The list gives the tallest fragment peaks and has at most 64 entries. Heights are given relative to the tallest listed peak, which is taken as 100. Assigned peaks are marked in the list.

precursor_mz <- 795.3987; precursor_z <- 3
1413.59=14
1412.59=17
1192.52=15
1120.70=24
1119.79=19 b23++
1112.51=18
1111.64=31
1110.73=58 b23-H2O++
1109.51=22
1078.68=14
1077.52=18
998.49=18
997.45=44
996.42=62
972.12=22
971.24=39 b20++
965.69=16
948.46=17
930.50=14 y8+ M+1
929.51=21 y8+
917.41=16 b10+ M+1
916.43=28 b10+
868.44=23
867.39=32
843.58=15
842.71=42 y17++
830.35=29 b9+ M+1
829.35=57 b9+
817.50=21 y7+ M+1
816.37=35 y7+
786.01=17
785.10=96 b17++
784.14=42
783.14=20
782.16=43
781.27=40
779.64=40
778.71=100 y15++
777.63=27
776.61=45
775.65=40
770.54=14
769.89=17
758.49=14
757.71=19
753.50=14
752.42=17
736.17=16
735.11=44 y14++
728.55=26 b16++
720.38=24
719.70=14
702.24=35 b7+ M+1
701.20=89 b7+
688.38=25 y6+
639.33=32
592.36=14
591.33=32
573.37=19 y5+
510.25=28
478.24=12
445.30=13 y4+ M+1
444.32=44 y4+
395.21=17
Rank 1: VQAGDMVGASPANSGLLQDEPTVK (very likely, 90%)
Mods: none; Calculated monoisotopic mass: 2383.1689 Da; Error: +2.2 ppm; Backbone bonds with an ion: 9 of 23; Order taken from the database: V1-V7, G8-A9, P11-L16, P21-V23

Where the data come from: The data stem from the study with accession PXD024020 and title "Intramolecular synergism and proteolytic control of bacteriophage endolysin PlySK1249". Organisms in this study: Streptococcus agalactiae FSL S3-026 and Streptococcus dysgalactiae subsp. equisimilis SK1249. The digest was prepared with trypsin. Fragments were measured at unit resolution, so match them within 0.5 m/z.